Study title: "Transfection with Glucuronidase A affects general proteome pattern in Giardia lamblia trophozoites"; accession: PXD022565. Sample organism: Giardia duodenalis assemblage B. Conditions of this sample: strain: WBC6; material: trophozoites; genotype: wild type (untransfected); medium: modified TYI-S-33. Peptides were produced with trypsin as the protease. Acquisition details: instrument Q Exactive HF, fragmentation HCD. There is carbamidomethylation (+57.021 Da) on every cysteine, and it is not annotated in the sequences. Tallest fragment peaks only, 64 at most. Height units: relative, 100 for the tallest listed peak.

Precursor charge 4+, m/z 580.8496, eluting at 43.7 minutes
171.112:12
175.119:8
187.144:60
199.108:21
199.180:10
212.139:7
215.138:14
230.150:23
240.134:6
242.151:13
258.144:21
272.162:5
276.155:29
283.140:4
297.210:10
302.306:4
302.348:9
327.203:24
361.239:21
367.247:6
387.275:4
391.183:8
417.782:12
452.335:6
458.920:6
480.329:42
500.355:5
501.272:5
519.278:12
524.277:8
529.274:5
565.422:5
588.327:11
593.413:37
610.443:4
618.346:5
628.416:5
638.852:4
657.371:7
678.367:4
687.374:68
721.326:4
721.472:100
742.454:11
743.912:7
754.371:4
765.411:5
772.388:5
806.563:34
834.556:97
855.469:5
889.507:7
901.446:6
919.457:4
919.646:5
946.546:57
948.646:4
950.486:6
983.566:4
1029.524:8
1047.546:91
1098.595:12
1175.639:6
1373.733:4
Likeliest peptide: RPLILQLIPTKPGQFVKDEK
Chance of being right: 99%
Modifications: none; Formula: C108H182N28O28; Error: +0.6 ppm; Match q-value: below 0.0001; Neutral mass: 2319.369 Da; Order not fixed by the main ion series: R1-L3, G13-Q14, E19-K20
Peak assignments:
276.155 → y2
391.183 → y3
519.278 → y4
618.346 → y5
765.411 → y6
950.486 → y8
1047.546 → y9
524.277 → y9^2+
1175.639 → y10
588.327 → y10^2+
638.852 → y11^2+
1373.733 → y12
687.374 → y12^2+
743.912 → y13^2+
367.247 → b3
480.329 → b4
593.413 → b5
297.210 → b5^2+
721.472 → b6
361.239 → b6^2+
834.556 → b7
417.782 → b7^2+
258.144 → y2-H2O
501.272 → y4-H2O
678.367 → y12-H2O^2+
175.119 → b3-H2O^2+
628.416 → b11-H2O^2+
452.335 → a4
565.422 → a5
806.563 → a7
171.112 → int PT-CO
199.108 → int PT
212.139 → int TK-H2O
230.150 → int TK
242.151 → int LQ
283.140 → int PGQ
327.203 → int PTK
529.274 → int PGQFV
657.371 → int PGQFVK